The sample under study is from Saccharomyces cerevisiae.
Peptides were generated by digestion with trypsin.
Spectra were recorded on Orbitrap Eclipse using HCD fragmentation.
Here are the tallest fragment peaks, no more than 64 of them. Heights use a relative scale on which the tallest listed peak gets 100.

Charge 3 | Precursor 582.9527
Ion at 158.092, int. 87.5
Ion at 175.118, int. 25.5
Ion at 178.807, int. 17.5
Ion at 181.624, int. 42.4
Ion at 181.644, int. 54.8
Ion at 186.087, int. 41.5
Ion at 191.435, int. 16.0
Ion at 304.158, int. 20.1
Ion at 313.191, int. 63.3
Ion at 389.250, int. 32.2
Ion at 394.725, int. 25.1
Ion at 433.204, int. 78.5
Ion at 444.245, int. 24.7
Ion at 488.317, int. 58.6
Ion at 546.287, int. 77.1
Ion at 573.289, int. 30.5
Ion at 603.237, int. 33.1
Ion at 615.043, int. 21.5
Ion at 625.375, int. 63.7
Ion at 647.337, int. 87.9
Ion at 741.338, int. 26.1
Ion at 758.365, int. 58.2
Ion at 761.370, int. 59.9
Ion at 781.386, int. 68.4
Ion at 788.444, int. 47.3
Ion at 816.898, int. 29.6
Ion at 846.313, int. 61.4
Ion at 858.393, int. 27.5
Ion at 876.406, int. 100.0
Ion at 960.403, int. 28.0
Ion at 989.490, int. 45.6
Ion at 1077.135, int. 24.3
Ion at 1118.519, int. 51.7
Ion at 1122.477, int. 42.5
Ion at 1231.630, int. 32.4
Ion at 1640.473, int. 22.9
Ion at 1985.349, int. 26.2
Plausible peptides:
1. DRESN(+0.98)NELYHVITR (moderate, 80%)
2. DRESNN(+0.98)ELYHVITR (very weak, 15%)
The doubt is over which residue is modified.
Source protein: Phospholipid-transporting ATPase NEO1 (NEO1, P40527); Protein positions: 248-261; Species: Saccharomyces cerevisiae; Neutral mass: 1745.836 Da
Peak annotations (top candidate): 158.092: y1-NH3, 175.118: y1, 313.191: y5 2+, 389.250: y3, 394.725: y6 2+, 488.317: y4, 603.237: b5, 625.375: y5, 788.444: y6, 846.313: b7, 1122.477: b9